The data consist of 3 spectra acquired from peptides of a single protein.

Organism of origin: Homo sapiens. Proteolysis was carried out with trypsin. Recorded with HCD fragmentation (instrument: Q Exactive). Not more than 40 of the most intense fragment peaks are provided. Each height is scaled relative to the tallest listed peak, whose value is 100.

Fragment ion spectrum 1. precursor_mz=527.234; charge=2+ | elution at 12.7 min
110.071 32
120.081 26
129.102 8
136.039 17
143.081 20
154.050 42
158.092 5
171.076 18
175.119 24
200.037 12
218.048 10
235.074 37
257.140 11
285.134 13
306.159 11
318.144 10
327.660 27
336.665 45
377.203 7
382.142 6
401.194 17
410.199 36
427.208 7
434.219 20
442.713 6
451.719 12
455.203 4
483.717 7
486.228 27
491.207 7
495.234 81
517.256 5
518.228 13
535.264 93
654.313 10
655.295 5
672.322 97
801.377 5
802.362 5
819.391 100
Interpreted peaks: 175.119: y1 +R | 306.159: y2 +M | 434.219: y3 +Q | 535.264: y4 +T | 672.322: y5 +H | 336.665: y5^2 | 819.391: y6 +F | 410.199: y6^2 | 483.717: y7^2 +M(+15.99) | 235.074: b2 +SM(+15.99) | 382.142: b3 +F | 158.092: y1-NH3 | 517.256: y4-H2O | 654.313: y5-H2O | 655.295: y5-NH3 | 327.660: y5-H2O^2 | 801.377: y6-H2O | 802.362: y6-NH3 | 401.194: y6-H2O^2 | 451.719: y7-CH4SO^2 | 171.076: b2-CH4SO | 318.144: b3-CH4SO | 455.203: b4-CH4SO | 495.234: precursor-CH4SO^2 | 518.228: precursor-H2O^2 | 257.140: internal FH-CO | 285.134: internal FH | 110.071: imm H | 120.081: imm F
ID: SM(+15.99)FHTQMR [99%]

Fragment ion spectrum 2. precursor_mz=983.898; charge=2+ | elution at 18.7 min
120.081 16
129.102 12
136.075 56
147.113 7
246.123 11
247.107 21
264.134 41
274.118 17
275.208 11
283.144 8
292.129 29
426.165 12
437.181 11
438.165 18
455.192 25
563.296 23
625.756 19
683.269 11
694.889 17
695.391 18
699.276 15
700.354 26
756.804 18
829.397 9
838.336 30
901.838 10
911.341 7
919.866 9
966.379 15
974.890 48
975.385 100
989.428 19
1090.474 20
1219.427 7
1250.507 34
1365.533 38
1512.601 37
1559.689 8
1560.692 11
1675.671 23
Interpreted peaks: 147.113: y1 +K | 275.208: y2 +K | 563.296: y4 +C(+57.02)Q | 700.354: y5 +H | 829.397: y6 +E | 989.428: y7 +C(+57.02) | 1090.474: y8 +T | 1250.507: y9 +C(+57.02) | 625.756: y9^2 | 1365.533: y10 +D | 683.269: y10^2 | 1512.601: y11 +F | 756.804: y11^2 | 1675.671: y12 +Y | 838.336: y12^2 | 919.866: y13^2 +Y | 292.129: b2 +QY | 455.192: b3 +Y | 129.102: y1-H2O | 274.118: b2-H2O | 437.181: b3-H2O | 438.165: b3-NH3 | 699.276: b5-H2O | 901.838: b13-H2O^2 | 264.134: a2 | 974.890: precursor-H2O^2 | 975.385: precursor-NH3^2 | 426.165: internal YFD | 120.081: imm F | 136.075: imm Y
ID: QYYFDC(+57.02)TC(+57.02)EHC(+57.02)QKK [99%]

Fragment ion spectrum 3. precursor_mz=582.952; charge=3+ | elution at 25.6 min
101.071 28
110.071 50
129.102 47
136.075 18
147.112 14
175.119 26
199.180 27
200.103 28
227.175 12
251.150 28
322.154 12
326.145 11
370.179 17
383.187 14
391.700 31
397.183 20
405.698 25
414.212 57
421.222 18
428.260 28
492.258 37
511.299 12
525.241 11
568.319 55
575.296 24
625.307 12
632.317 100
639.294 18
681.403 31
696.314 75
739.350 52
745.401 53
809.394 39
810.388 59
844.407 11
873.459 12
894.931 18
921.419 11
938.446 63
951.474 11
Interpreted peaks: 175.119: y1 +R | 322.154: y2 +M(+15.99) | 421.222: y3 +V | 492.258: y4 +A | 639.294: y5 +M(+15.99) | 696.314: y6 +G | 809.394: y7 +L | 414.212: b3 +LYH | 625.307: b5 +PN | 739.350: b6 +N | 370.179: b6^2 | 810.388: b7 +A | 405.698: b7^2 | 938.446: b8 +Q | 428.260: y4-CH4SO | 575.296: y5-CH4SO | 632.317: y6-CH4SO | 745.401: y7-CH4SO | 873.459: y8-CH4SO | 397.183: b7-NH3^2 | 921.419: b8-NH3 | 200.103: internal AQ | 326.145: internal PNN | 525.241: internal PNNAQ | 101.071: imm Q | 110.071: imm H | 136.075: imm Y
ID: LYHPNNAQLGM(+15.99)AVM(+15.99)R [99%]

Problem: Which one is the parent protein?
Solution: Histone-lysine N-methyltransferase SMYD1 (SMYD1, Q8NB12).

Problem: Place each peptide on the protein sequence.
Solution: SMFHTQMR (226-233), QYYFDCTCEHCQKK (269-282), LYHPNNAQLGMAVMR (384-398).

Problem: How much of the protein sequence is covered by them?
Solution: 37 out of 490 residues (8%).